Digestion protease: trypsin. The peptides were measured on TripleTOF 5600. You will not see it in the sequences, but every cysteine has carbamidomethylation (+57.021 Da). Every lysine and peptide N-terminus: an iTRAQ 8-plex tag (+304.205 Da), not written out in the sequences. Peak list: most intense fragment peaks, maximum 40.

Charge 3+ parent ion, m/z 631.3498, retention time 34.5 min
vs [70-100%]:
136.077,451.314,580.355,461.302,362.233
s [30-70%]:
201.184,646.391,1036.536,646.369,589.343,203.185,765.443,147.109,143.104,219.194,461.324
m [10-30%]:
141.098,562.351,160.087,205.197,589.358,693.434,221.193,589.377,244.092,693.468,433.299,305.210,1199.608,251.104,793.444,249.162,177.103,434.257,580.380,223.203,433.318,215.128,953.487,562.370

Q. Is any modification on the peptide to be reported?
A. No.

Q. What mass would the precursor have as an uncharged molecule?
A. 1891.028 Da, i.e. (m/z − 1.00728) × 3.

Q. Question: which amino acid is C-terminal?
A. K, that is, lysine.

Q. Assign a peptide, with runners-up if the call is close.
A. GVQGFQDYIEK [very high]

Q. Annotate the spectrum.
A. 136.077 Y immonium, 451.314 y1, 580.355 y2, 461.302 b2, 362.233 b1, 646.391 b4, 1036.536 b7, 562.351 y2-H2O, 589.358 b3, 693.434 y3, 244.092 internal QD, 433.299 a2, 305.210 cleaved tag, 1199.608 b8, 793.444 b5

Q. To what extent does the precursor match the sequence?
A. Theoretical m/z 631.3506; mass error -1.3 ppm.

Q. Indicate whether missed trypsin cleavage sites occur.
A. Missed sites: 0.